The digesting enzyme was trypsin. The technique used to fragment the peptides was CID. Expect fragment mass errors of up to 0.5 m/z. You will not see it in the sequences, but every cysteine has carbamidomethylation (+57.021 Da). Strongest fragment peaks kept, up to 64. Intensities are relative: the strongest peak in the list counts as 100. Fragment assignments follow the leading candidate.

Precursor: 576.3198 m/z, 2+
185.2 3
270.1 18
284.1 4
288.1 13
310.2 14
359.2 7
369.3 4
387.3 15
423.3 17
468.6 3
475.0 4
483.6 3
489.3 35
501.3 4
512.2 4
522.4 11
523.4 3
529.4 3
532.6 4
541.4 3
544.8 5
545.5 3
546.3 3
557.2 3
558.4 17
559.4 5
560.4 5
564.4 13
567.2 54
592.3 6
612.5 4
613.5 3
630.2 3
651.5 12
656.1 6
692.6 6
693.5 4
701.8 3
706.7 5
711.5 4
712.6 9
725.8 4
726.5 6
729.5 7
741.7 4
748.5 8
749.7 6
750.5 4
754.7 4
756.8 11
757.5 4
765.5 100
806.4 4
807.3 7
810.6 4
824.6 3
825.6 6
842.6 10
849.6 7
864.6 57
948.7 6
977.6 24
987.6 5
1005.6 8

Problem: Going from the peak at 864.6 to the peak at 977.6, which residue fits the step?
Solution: A residue mass of 113.1, that of leucine or isoleucine (L/I), matches the observed gap of 113.0.

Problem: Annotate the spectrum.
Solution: 310.2: y(2) +YK | 423.3: y(3) +L | 522.4: y(4) +V | 651.5: y(5) +E | 765.5: y(6) +N | 864.6: y(7) +V | 977.6: y(8) +L | 489.3: y(8)++ | 288.1: b(3) +SSL | 387.3: b(4) +V | 501.3: b(5) +N | 729.5: b(7) +EV | 842.6: b(8) +L | 1005.6: b(9) +Y | 748.5: y(6)-NH3 | 270.1: b(3)-H2O | 369.3: b(4)-H2O | 711.5: b(7)-H2O | 824.6: b(8)-H2O | 987.6: b(9)-H2O | 359.2: a(4) | 567.2: prec-H2O++ | 523.4: y(4) M+1

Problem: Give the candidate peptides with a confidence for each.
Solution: SSLVNEVLYK
Probability: 99%
Could also be: none